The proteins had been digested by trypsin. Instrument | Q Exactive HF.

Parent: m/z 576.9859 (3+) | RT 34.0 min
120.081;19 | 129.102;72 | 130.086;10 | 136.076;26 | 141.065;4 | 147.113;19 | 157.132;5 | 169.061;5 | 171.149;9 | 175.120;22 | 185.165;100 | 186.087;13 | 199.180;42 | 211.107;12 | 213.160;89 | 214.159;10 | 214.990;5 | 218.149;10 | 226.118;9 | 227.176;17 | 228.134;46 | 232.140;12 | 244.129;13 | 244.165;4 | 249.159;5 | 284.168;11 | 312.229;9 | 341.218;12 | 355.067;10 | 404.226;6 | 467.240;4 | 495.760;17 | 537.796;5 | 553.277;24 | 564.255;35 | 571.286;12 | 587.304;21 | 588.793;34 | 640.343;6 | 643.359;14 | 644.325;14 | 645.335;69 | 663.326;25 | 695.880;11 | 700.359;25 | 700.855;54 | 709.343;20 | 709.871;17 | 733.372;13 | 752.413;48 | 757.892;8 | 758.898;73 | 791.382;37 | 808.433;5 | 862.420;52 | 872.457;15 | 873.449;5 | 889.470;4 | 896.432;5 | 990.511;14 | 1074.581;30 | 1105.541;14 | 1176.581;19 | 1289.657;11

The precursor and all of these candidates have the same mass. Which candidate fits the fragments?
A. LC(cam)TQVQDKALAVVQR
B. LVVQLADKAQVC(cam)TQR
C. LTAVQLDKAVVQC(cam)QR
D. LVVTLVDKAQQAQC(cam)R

Answer B: LVVQLADKAQVC(cam)TQR. Looking at matched b and y ions, we get 2 for A, 18 for B, 2 for C and 5 for D.

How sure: 99%
Peak assignments: 175.120 y1; 404.226 y3; 564.255 y4; 663.326 y5; 791.382 y6; 862.420 y7; 990.511 y8; 495.760 y8^2; 1105.541 y9; 553.277 y9^2; 1176.581 y10; 588.793 y10^2; 1289.657 y11; 645.335 y11^2; 758.898 y13^2; 808.433 y14^2; 213.160 b2; 312.229 b3; 700.359 y12-18^2; 700.855 y12-17^2; 185.165 a2; 228.134 internal VQ; 244.129 internal DK; 341.218 internal VQL